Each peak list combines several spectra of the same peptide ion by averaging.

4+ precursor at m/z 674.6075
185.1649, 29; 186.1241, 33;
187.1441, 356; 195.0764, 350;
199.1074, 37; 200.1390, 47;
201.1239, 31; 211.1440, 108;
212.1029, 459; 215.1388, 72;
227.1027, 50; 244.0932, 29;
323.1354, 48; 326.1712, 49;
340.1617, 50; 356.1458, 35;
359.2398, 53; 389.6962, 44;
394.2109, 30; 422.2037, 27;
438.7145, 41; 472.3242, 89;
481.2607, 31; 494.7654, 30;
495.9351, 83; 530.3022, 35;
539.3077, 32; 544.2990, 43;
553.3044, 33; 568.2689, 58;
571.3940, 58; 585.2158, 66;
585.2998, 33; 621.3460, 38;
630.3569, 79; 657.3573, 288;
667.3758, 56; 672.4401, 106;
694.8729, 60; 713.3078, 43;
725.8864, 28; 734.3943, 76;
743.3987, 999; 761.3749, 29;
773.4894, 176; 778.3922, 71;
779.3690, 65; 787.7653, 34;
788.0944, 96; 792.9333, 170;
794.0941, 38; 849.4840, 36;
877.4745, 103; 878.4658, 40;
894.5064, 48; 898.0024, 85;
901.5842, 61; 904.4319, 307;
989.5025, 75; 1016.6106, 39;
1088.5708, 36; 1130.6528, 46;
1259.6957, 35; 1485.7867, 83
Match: [+57.0215]-QMQVGGKDPLVPEENDKTTVIALR (prob. 75%); else QM[+57.0215]QVGGKDPLVPEENDKTTVIALR (prob. 20%)
Same sequence; the site is what is uncertain.
Organism: Escherichia coli
Annotated peaks under the best match:
* 359.2398 = y3+
* 472.3242 = y4+
* 571.3940 = y5+
* 672.4401 = y6+
* 773.4894 = y7+
* 901.5842 = y8+
* 1016.6106 = y9+
* 1130.6528 = y10+
* 1259.6957 = y11+
* 630.3569 = y11++
* 694.8729 = y12++
* 1485.7867 = y13+
* 743.3987 = y13++
* 495.9351 = y13+++
* 792.9333 = y14++
* 898.0024 = y16++
* 621.3460 = y11-H2O++
* 734.3943 = y13-H2O++
* 326.1712 = DPL internal
* 356.1458 = PEE internal
* 585.2158 = PEEND internal
* 713.3078 = PEENDK internal

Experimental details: The biological source of the sample is Escherichia coli. Fragmentation used: HCD.